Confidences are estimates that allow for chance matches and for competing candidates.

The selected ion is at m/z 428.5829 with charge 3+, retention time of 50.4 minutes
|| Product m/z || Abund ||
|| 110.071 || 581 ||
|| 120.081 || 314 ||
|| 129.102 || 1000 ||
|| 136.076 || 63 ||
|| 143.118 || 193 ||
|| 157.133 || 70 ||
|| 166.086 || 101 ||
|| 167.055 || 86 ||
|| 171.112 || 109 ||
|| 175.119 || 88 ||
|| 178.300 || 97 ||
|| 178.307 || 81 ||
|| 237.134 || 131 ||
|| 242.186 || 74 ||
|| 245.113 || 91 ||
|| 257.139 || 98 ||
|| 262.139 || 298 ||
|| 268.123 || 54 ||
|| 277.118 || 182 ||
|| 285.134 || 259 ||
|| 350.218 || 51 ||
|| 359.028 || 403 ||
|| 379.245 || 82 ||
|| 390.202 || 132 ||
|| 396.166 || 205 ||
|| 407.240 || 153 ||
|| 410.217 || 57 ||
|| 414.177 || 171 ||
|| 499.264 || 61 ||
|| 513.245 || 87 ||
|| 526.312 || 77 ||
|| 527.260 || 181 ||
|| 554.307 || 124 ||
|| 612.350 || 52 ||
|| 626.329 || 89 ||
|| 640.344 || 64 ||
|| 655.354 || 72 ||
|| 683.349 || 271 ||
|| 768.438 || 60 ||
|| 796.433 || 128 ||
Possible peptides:
  LGLVHFELLKD	0.90
Mods: none; Elemental formula: C61H98N14O16; Monoisotopic mass: 1282.7285 Da; Precursor error: -1.3 ppm; Explained intensity: 42%; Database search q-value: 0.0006; Species: Scylla paramamosain; Residues whose order the peaks leave open: L1-G2, L3-E7, K10-D11
Peak assignments: 110.071 = H immonium, 120.081 = F immonium, 143.118 = a2, 171.112 = b2, 245.113 = y2-NH3, 262.139 = y2, 350.218 = int LVH, 390.202 = int FEL, 396.166 = int HFE-H2O, 407.240 = int GLVH, 414.177 = int HFE, 513.245 = int VHFE, 527.260 = int HFEL, 768.438 = a7, 796.433 = b7

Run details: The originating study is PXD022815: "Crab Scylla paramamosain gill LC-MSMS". Organism(s): Scylla paramamosain. Protease: trypsin. Fragmentation by HCD; spectra measured on Orbitrap Fusion Lumos.